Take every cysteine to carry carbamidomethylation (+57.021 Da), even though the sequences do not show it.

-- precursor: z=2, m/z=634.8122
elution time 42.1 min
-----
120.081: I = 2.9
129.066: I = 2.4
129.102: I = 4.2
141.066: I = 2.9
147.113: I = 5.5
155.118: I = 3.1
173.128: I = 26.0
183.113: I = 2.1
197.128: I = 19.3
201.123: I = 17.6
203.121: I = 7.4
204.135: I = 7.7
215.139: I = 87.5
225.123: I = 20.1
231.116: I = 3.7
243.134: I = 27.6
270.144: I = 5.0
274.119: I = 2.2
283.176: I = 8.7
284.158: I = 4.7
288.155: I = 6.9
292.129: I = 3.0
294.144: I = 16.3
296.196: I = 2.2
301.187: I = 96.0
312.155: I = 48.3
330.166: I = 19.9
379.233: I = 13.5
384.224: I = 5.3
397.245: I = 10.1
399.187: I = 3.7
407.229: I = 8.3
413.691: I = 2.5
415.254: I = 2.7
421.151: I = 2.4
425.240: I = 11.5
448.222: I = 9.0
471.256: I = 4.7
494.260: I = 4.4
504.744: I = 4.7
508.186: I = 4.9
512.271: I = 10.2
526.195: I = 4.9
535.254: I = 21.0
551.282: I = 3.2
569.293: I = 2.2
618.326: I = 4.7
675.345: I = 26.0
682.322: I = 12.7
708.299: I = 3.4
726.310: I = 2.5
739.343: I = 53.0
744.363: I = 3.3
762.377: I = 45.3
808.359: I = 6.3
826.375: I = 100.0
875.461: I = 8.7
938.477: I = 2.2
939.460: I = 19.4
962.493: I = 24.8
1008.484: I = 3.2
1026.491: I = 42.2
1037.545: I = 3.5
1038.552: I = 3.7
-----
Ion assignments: 147.113 = y1 +K; 204.135 = y2 +G; 301.187 = y3 +P; 448.222 = y4 +M(+15.99); 535.254 = y5 +S; 682.322 = y6 +F; 739.343 = y7 +G; 826.375 = y8 +S; 413.691 = y8²⁺; 939.460 = y9 +L; 1026.491 = y10 +S; 243.134 = b2 +EL; 330.166 = b3 +S; 129.102 = y1-H2O; 283.176 = y3-H2O; 284.158 = y3-NH3; 384.224 = y4-CH4SO; 471.256 = y5-CH4SO; 618.326 = y6-CH4SO; 675.345 = y7-CH4SO; 762.377 = y8-CH4SO; 808.359 = y8-H2O; 875.461 = y9-CH4SO; 962.493 = y10-CH4SO; 1008.484 = y10-H2O; 504.744 = y10-H2O²⁺; 225.123 = b2-H2O; 312.155 = b3-H2O; 425.240 = b4-H2O; 512.271 = b5-H2O; 569.293 = b6-H2O; 215.139 = a2; 173.128 = int(LS-CO); 183.113 = int(LS-H2O); 201.123 = int(LS); 270.144 = int(SLS-H2O); 274.119 = int(SGF-H2O); 288.155 = int(SLS); 292.129 = int(SGF); 120.081 = imm(F)
Ranking:
1. ELSLSGFSM(+15.99)PGK [99%]
Chemical formula: C55H89N13O19S
Calculated mass: 1267.6118 Da
Error: -1.6 ppm
Share of listed intensity explained: 86%
Taxon: Homo sapiens
Order taken from the database: E1-L2

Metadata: Derived from Homo sapiens. enzyme=trypsin. Acquired with HCD fragmentation.